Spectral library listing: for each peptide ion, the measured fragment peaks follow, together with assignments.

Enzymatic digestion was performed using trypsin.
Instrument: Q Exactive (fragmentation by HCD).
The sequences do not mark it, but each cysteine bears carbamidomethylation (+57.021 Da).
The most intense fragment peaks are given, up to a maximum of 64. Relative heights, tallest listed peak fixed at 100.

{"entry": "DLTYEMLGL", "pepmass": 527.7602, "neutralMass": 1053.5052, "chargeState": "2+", "mz": [74.061, 84.045, 84.081, 86.091, 86.097, 88.040, 91.926, 102.055, 104.053, 119.082, 120.081, 129.102, 132.102, 136.075, 141.102, 143.118, 156.102, 171.112, 183.112, 189.123, 197.128, 201.123, 209.092, 213.087, 215.139, 217.137, 226.118, 229.118, 230.113, 233.095, 237.123, 245.131, 247.107, 260.196, 261.090, 265.118, 284.160, 286.139, 293.113, 302.152, 302.207, 312.155, 329.181, 330.165, 356.163, 360.157, 360.191, 368.181, 376.149, 394.160, 408.139, 424.152, 462.222, 475.218, 487.324, 493.229, 509.188, 525.202, 594.273, 604.261, 622.270, 640.227, 694.332, 735.299], "ab": [5, 1, 3, 1, 100, 2, 2, 2, 9, 2, 6, 4, 51, 19, 1, 38, 2, 10, 2, 52, 1, 39, 1, 2, 1, 7, 1, 11, 3, 2, 8, 5, 2, 2, 4, 11, 1, 1, 13, 1, 4, 10, 1, 7, 2, 2, 1, 1, 3, 9, 1, 4, 1, 3, 1, 1, 1, 2, 1, 4, 4, 1, 1, 3], "label": ["imm T", "imm E-18", "", "", "imm L/I", "a1", "", "imm E", "imm M", "", "", "", "y1", "imm Y", "", "", "", "y2-18", "", "y2", "internal LT-18", "a2", "", "", "internal LT", "internal ML-28", "", "b2", "", "internal EM-28", "internal TY-28", "internal ML", "internal TY-18", "", "internal EM", "internal TY", "", "", "internal YE", "internal MLG", "y3", "b3-18", "", "b3", "", "", "", "", "internal TYE-18", "internal TYE", "", "internal YEM", "", "b4-18", "", "b4", "", "internal TYEM", "a5", "b5-18", "b5", "", "", "b6-18"]}
Match confidence: secure

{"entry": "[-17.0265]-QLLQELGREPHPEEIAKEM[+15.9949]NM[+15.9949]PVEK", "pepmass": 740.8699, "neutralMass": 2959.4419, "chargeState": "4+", "mz": [207.124, 215.139, 227.103, 232.140, 235.119, 240.134, 242.150, 258.108, 258.145, 276.155, 326.171, 338.207, 355.234, 356.145, 416.262, 466.267, 469.230, 472.277, 538.268, 540.267, 559.601, 559.936, 595.309, 616.306, 628.842, 637.639, 637.973, 642.839, 658.341, 708.869, 709.119, 709.368, 720.614, 720.868, 724.869, 725.119, 725.370, 733.354, 736.615, 736.865, 737.115, 775.398, 782.057, 806.899, 809.401, 811.397, 816.392, 820.408, 830.394, 838.897, 846.909, 876.952, 877.450, 896.443, 912.469, 921.516, 945.437, 960.474, 972.470, 1022.564, 1050.558, 1147.615, 1256.677, 1284.670], "ab": [19, 14, 19, 15, 58, 15, 19, 14, 35, 28, 11, 17, 10, 27, 15, 12, 12, 37, 12, 9, 14, 16, 17, 10, 25, 13, 18, 27, 8, 10, 19, 17, 8, 10, 48, 85, 100, 11, 9, 12, 11, 10, 9, 43, 11, 15, 10, 24, 9, 46, 20, 13, 15, 22, 20, 12, 11, 9, 8, 23, 99, 10, 10, 48], "label": ["", "", "", "", "", "", "", "", "y2-18", "y2", "internal PVE", "b3", "internal LLQ", "internal PEE", "", "b4", "internal PEEI", "y4", "", "internal PEEIA", "y14(3+)", "y14(3+) M+1", "b5", "", "", "y16(3+)", "y16(3+) M+1", "b11(2+)", "", "", "", "", "", "", "precursor-64(4+)", "precursor-64(4+) M+1", "precursor-64(4+) M+2", "y6", "precursor-17(4+)", "precursor-17(4+) M+1", "precursor-17(4+) M+2", "", "", "y14-64(2+)", "", "b14-18(2+)", "y7-64", "b14(2+)", "b21(3+)", "y14(2+)", "", "b15(2+)", "b15(2+) M+1", "", "b16(2+)", "b8", "y8-64", "", "", "a9", "b9", "b10", "a11", "b11"]}
Match confidence: secure

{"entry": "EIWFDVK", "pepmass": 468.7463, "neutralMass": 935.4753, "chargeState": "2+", "mz": [69.070, 70.066, 72.081, 84.045, 84.081, 86.097, 88.040, 101.108, 102.055, 120.081, 129.066, 129.102, 130.065, 130.086, 132.081, 136.076, 141.066, 141.102, 143.118, 147.113, 159.092, 159.112, 169.076, 169.133, 170.060, 170.117, 175.119, 185.165, 187.086, 187.108, 197.128, 204.134, 215.104, 215.139, 219.079, 225.123, 228.170, 235.108, 243.134, 244.165, 246.181, 263.102, 272.174, 289.133, 300.171, 306.160, 317.128, 334.155, 339.168, 343.198, 344.181, 347.681, 348.122, 361.208, 362.171, 383.208, 411.202, 414.144, 432.155, 449.181, 508.276, 520.255, 548.250, 694.355], "ab": [2, 5, 17, 11, 12, 56, 2, 2, 12, 12, 17, 23, 8, 14, 6, 2, 2, 2, 2, 37, 100, 3, 1, 1, 15, 4, 2, 1, 16, 4, 54, 1, 1, 68, 1, 5, 5, 2, 4, 1, 62, 6, 1, 3, 1, 6, 2, 5, 19, 1, 1, 2, 2, 21, 2, 1, 6, 4, 16, 15, 29, 3, 2, 25], "label": ["", "", "imm V", "imm E-18", "imm K-17", "imm L/I", "imm D", "imm K", "a1", "imm F", "", "y1-18", "", "y1-17", "", "", "", "", "", "y1", "imm W", "", "", "", "", "", "", "", "", "internal DV-28", "", "", "internal DV", "a2", "", "b2-18", "y2-18", "internal FD-28", "b2", "", "y2", "internal FD", "internal IW-28", "", "internal IW", "internal WF-28", "", "internal WF", "y5-17(2+)", "y3-18", "y3-17", "y5(2+)", "", "y3", "internal FDV", "", "b3-18", "", "", "internal WFD", "y4", "", "internal WFDV", "y5"]}
Match confidence: secure

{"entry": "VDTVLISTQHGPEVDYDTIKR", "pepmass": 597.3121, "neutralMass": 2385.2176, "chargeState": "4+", "mz": [169.097, 169.133, 173.128, 175.119, 183.112, 185.164, 187.107, 189.087, 195.087, 197.128, 199.071, 199.180, 201.123, 213.159, 215.102, 217.081, 227.175, 259.176, 270.144, 298.139, 303.213, 314.206, 316.150, 316.689, 325.186, 351.202, 369.212, 397.207, 398.221, 411.223, 416.297, 426.208, 429.233, 454.204, 505.751, 511.225, 517.345, 539.294, 567.287, 582.620, 620.314, 632.371, 646.827, 701.291, 715.355, 737.318, 770.876, 795.434, 814.374, 829.908, 864.427, 864.919, 873.424, 910.460, 913.446, 921.461, 929.967, 951.414, 986.509, 1009.529, 1010.496, 1235.624, 1292.646, 1429.705], "ab": [31, 15, 92, 32, 10, 22, 37, 10, 10, 13, 13, 65, 46, 16, 67, 21, 18, 10, 27, 98, 13, 20, 65, 9, 8, 8, 20, 16, 17, 11, 10, 14, 18, 13, 38, 15, 49, 10, 10, 11, 10, 39, 20, 9, 52, 11, 12, 41, 26, 13, 8, 13, 100, 38, 8, 8, 42, 16, 36, 18, 16, 37, 61, 14], "label": ["", "", "internal TV-28", "y1", "internal TV-18", "internal VL-28", "a2", "internal ST", "internal HG", "", "internal DT-18", "internal LI-28", "internal TV", "internal VL", "b2", "internal DT", "internal LI", "y4(2+)", "", "b3-18", "y2", "internal TVL", "b3", "y5(2+)", "", "", "", "b4-18", "y6(2+)", "", "y3", "", "internal DTVL", "internal STQH", "", "", "y4", "", "", "y15(3+)", "y16(3+)", "y5", "y11(2+)", "", "y12(2+)", "", "y13-17(2+)", "y6", "", "y14(2+)", "y15-18(2+)", "y15-17(2+)", "y15(2+)", "y7", "", "y16-17(2+)", "y16(2+)", "", "y17(2+)", "y8", "", "y10", "y11", "y12"]}
Match confidence: secure